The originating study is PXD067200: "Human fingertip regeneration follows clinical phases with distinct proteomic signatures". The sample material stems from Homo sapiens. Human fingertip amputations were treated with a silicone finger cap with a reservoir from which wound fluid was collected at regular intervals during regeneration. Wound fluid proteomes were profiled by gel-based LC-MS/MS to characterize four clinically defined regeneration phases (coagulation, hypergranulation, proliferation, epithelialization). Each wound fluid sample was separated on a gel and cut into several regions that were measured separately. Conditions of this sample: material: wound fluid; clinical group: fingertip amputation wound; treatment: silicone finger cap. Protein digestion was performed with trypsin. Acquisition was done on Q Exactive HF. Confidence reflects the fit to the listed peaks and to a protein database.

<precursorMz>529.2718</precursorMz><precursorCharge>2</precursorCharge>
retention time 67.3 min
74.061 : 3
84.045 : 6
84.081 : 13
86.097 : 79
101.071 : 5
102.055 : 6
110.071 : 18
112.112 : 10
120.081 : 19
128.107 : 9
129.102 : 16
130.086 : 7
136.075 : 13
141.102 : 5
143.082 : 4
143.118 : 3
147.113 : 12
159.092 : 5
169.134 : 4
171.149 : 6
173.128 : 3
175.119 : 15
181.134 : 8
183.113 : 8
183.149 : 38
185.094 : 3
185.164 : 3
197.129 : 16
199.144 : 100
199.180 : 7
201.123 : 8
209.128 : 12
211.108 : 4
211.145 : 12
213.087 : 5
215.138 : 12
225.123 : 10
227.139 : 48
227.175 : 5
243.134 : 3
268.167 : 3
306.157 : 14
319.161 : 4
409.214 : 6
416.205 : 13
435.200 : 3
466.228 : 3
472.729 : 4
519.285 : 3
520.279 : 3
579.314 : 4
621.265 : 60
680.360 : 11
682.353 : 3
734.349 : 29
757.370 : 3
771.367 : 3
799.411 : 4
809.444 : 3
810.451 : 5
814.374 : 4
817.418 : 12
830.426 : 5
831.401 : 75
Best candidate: (+26.02)-LSPLGEEMR
Chance of being right: 55%
Close rivals: nothing close
Annotation:
199.144: a2
86.097: immonium L/I
831.401: y7
621.265: y5
227.139: b2
183.149: int PL-CO
734.349: y6
175.119: y1
306.157: y2
416.205: y7++
209.128: b2-H2O
211.145: int PL
112.112: a1
84.045: immonium E-H2O
102.055: immonium E
814.374: y7-NH3
185.094: int SP
435.200: y3
268.167: int PLG